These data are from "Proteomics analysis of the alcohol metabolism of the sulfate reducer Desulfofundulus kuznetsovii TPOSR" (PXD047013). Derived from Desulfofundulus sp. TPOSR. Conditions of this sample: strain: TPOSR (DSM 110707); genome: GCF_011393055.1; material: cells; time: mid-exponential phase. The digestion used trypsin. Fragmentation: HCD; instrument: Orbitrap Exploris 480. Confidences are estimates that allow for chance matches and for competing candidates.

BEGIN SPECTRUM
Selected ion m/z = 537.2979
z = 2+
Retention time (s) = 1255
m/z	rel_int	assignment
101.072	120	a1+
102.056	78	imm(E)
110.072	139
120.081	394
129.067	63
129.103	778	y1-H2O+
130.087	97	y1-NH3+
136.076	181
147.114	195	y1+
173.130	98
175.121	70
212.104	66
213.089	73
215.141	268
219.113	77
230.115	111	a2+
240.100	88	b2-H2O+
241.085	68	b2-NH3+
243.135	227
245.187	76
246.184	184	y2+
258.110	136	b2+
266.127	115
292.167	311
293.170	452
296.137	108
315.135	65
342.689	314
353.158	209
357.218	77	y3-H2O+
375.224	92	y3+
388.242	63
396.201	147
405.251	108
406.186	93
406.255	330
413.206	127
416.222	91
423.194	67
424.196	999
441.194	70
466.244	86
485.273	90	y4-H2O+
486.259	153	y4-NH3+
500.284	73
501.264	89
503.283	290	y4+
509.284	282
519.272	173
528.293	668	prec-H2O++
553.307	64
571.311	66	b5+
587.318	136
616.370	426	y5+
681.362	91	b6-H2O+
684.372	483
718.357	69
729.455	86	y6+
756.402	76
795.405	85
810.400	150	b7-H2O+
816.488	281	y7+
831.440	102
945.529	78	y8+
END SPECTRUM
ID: QESLIQEVK
P(correct): 99%
Other candidates: none
Modified residues: none | Chemical formula: C46H80N12O17 | Mass error: +4.5 ppm | Protein: Glycine--tRNA ligase beta subunit (glyS, A0A1M6A5V4) | Location: 65-73 | Precursor neutral mass: 1072.581 Da